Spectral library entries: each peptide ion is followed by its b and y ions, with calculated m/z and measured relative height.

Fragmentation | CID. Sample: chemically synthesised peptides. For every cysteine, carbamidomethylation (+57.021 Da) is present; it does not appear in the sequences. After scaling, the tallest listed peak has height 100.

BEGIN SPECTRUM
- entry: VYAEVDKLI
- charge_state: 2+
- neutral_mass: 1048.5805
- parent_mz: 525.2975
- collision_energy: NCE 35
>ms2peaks
(245.186, 17) "y2"
(263.139, 30) "b2"
(334.176, 9) "b3"
(373.281, 4) "y3"
(394.232, 6) "y7^2+"
(403.208, 7) "b7^2+"
(459.750, 44) "b8^2+"
(463.219, 18) "b4"
(475.763, 8) "y8^2+"
(488.308, 27) "y4"
(562.287, 8) "b5"
(587.376, 19) "y5"
(677.314, 5) "b6"
(716.419, 22) "y6"
(787.456, 88) "y7"
(805.409, 31) "b7"
(918.493, 100) "b8"
(950.519, 4) "y8"
END SPECTRUM

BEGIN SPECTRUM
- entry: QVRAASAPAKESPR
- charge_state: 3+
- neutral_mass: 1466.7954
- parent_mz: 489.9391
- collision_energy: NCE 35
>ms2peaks
(175.119, 5) "y1"
(272.172, 7) "y2"
(307.174, 2) "b6^2+"
(308.674, 16) "y5^2+"
(342.693, 4) "b7^2+"
(344.193, 6) "y6^2+"
(359.204, 46) "y3"
(384.235, 8) "b3"
(391.219, 9) "b8^2+"
(392.719, 95) "y7^2+"
(426.738, 3) "b9^2+"
(428.238, 9) "y8^2+"
(455.272, 2) "b4"
(471.754, 12) "y9^2+"
(507.272, 3) "y10^2+"
(526.310, 4) "b5"
(542.791, 4) "y11^2+"
(555.307, 15) "b11^2+"
(598.823, 4) "b12^2+"
(613.342, 14) "b6"
(616.341, 45) "y5"
(620.841, 4) "y12^2+"
(647.349, 4) "b13^2+"
(670.376, 4) "y13^2+"
(684.379, 100) "b7"
(687.378, 34) "y6"
(784.431, 26) "y7"
(852.469, 28) "b9"
END SPECTRUM

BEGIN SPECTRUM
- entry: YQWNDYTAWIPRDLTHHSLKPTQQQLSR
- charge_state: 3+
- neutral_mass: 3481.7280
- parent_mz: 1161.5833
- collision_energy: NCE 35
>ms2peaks
(478.208, 2) "b3"
(479.259, 1) "y8^2+"
(503.294, 2) "y4"
(543.307, 2) "y9^2+"
(631.352, 2) "y5"
(643.365, 2) "y11^2+"
(707.278, 8) "b5"
(711.894, 14) "y12^2+"
(759.411, 2) "y6"
(780.424, 7) "y13^2+"
(797.875, 2) "b12^2+"
(830.948, 3) "y14^2+"
(855.389, 2) "b13^2+"
(860.458, 2) "y7"
(870.342, 2) "b6"
(887.490, 21) "y15^2+"
(911.931, 6) "b14^2+"
(945.003, 3) "y16^2+"
(957.511, 100) "y8"
(962.455, 2) "b15^2+"
(971.389, 2) "b7"
(1023.054, 6) "y17^2+"
(1030.984, 10) "b16^2+"
(1042.427, 9) "b8"
(1071.580, 74) "y18^2+"
(1085.606, 37) "y9"
(1099.514, 20) "b17^2+"
(1128.122, 32) "y19^2+"
(1143.030, 8) "b18^2+"
(1198.690, 16) "y10"
(1199.572, 23) "b19^2+"
(1221.162, 6) "y20^2+"
(1228.506, 4) "b9"
(1256.680, 20) "y21^2+"
(1263.619, 46) "b20^2+"
(1285.722, 31) "y11"
(1307.204, 21) "y22^2+"
(1312.146, 1) "b21^2+"
(1341.590, 5) "b10"
(1362.670, 2) "b22^2+"
(1388.736, 48) "y23^2+"
(1422.781, 9) "y12"
(1426.699, 2) "b23^2+"
(1438.643, 3) "b11"
(1446.249, 2) "y24^2+"
(1490.728, 3) "b24^2+"
(1503.271, 3) "y25^2+"
(1554.757, 2) "b25^2+"
(1559.840, 2) "y13"
(1596.310, 5) "y26^2+"
(1611.299, 4) "b26^2+"
(1660.888, 2) "y14"
(1709.771, 12) "b13"
(1773.972, 2) "y15"
(1822.855, 2) "b14"
(1923.902, 2) "b15"
END SPECTRUM

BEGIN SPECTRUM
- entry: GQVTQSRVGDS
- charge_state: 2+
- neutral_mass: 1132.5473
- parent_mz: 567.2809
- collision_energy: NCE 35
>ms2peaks
(186.087, 12) "b2"
(221.077, 4) "y2"
(278.098, 3) "y3"
(285.156, 15) "b3"
(377.167, 21) "y4"
(379.201, 1) "b7^2+"
(386.203, 8) "b4"
(425.207, 1) "y8^2+"
(428.735, 5) "b8^2+"
(457.246, 5) "b9^2+"
(474.741, 13) "y9^2+"
(514.262, 100) "b5"
(533.268, 14) "y5"
(538.770, 40) "y10^2+"
(601.294, 4) "b6"
(620.300, 35) "y6"
(748.358, 17) "y7"
(757.395, 39) "b7"
(849.406, 49) "y8"
(856.464, 25) "b8"
(913.485, 6) "b9"
(948.474, 27) "y9"
END SPECTRUM